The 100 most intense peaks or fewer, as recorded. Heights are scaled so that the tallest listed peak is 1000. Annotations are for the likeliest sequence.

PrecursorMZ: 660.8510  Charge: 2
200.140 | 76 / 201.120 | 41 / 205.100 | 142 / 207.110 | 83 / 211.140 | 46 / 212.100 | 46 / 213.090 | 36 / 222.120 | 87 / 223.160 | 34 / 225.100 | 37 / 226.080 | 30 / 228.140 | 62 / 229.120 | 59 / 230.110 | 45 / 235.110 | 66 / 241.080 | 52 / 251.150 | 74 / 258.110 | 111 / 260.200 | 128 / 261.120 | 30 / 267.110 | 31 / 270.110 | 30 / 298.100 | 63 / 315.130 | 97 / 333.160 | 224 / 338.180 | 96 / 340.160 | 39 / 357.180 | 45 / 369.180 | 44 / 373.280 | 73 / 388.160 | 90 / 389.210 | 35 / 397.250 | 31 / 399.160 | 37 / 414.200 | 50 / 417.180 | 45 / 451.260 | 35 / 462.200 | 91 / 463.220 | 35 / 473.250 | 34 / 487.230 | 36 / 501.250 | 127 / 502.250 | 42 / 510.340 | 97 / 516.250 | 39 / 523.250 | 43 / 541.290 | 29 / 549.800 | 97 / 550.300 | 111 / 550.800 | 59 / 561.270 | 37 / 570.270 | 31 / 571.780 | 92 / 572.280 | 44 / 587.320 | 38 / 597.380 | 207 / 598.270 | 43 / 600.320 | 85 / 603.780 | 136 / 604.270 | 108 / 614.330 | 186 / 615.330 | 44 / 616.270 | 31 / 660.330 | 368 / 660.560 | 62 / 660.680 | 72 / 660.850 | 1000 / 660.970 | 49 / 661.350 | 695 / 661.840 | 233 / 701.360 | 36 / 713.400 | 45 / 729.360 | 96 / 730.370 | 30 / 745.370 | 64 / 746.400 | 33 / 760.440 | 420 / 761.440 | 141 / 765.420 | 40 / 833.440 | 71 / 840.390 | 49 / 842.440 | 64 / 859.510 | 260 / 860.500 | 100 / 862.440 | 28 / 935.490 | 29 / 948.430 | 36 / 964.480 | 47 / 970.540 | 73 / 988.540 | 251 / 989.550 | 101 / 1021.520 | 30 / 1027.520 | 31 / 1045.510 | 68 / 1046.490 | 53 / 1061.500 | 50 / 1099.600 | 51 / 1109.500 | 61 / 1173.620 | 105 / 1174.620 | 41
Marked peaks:
260.200 y2
373.280 y3
510.340 y4
597.380 y5
760.440 y6
859.510 y7
988.540 y8
1173.620 y10
587.320 y10^2
205.100 b2
333.160 b3
462.200 b4
561.270 b5
948.430 b8
1061.500 b9
970.540 y8-H2O
1099.600 y9-NH3
549.800 y9-H2O^2
550.300 y9-NH3^2
660.850 precursor^2
315.130 int. GQE
357.180 int. QEV
414.200 int. GQEV
487.230 int. VYSH
501.250 int. YSHL
502.250 int. YSHL isotope
550.800 y9-NH3^2 isotope
661.350 precursor^2 isotope
761.440 y6 isotope
989.550 y8 isotope
1174.620 y10 isotope
Candidates, best first: {"FGQEVYSHLLK": "99%"}
PTMs: none
Chemical formula: C62H93N15O17
Theoretical neutral mass: 1319.6874 Da
Mass error: +0.0 ppm
Neutral mass: 1319.687 Da
Peptide ends: one end was not made by the enzyme

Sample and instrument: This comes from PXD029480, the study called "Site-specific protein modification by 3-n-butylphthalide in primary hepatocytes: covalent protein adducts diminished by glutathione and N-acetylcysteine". The sample was taken from Rattus norvegicus. The study compares the hepatotoxicity of 3-n-butylphthalide and its major metabolites in primary human and rat hepatocytes, and maps covalent protein adducts formed by the reactive metabolite 3-OH-NBP. It also tests whether glutathione or N-acetylcysteine reduces these adducts. The single deposited run appears to be a control sample from rat hepatocytes. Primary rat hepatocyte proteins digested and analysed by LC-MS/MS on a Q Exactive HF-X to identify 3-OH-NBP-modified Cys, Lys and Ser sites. Digestion enzyme: trypsin. Tandem mass spectra were obtained on Q Exactive HF-X.